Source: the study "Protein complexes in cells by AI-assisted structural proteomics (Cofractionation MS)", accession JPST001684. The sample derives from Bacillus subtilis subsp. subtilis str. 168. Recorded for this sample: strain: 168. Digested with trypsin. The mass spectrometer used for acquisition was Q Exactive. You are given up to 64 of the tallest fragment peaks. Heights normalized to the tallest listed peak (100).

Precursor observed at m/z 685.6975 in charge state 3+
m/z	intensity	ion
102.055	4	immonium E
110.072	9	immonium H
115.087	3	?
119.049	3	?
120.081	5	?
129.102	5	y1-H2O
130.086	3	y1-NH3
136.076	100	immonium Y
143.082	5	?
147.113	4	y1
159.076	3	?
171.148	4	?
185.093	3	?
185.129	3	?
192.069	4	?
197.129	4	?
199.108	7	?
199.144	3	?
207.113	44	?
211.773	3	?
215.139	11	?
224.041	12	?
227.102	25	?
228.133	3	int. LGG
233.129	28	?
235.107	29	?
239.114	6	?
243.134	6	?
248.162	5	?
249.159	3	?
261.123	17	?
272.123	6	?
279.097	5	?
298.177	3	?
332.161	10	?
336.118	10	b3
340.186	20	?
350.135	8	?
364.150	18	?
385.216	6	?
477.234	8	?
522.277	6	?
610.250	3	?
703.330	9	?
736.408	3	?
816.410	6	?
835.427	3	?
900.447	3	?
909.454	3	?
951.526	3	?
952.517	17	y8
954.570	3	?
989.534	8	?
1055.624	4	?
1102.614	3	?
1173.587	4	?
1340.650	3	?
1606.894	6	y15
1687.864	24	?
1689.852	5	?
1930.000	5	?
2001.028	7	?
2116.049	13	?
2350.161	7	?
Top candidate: GDYLGGTVQVIPHITN(+0.98)ELK [0.20] / GDYLGGTVQ(+0.98)VIPHITNELK [0.05]
Same sequence; the site is what is uncertain.
Measured neutral mass: 2054.071 Da